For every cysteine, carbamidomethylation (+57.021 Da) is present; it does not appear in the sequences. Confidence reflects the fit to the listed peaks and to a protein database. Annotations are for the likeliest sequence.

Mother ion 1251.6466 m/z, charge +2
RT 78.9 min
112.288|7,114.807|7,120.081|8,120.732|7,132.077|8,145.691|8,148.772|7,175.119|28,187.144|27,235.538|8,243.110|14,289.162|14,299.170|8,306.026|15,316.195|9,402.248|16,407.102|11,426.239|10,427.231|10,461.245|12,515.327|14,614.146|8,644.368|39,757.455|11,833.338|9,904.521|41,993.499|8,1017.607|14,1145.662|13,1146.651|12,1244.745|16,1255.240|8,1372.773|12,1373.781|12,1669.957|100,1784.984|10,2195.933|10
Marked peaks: immonium F = 120.081; y1 = 175.119; internal NQ = 243.110; y2 = 289.162; b3 = 299.170; y3 = 402.248; internal CMD = 407.102; b4 = 427.231; y4 = 515.327; y5 = 644.368; y6 = 757.455; b7 = 833.338; y7 = 904.521; y8 = 1017.607; y9 = 1145.662; y10 = 1244.745; y11 = 1372.773; y11 isotope = 1373.781; y14 = 1669.957; y15 = 1784.984
Matches:
#1 IANQCMDPSLQVQLFIEILNR - 0.99
Modified residues: only the fixed ones
Molecular formula: C109H180N30O33S2
Calculated monoisotopic mass: 2501.2771 Da
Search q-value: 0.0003
Taxon: Homo sapiens
Residues whose order the peaks leave open: I1-N3, C5-M6, P8-L10

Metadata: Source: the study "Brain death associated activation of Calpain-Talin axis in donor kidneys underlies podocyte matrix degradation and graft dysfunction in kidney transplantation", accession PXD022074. The sample material stems from Homo sapiens. Sample details: run type: fraction series; material: kidney cortex biopsy, pooled; fraction: gel slice 09. Digest: trypsin. MS used: Q Exactive HF.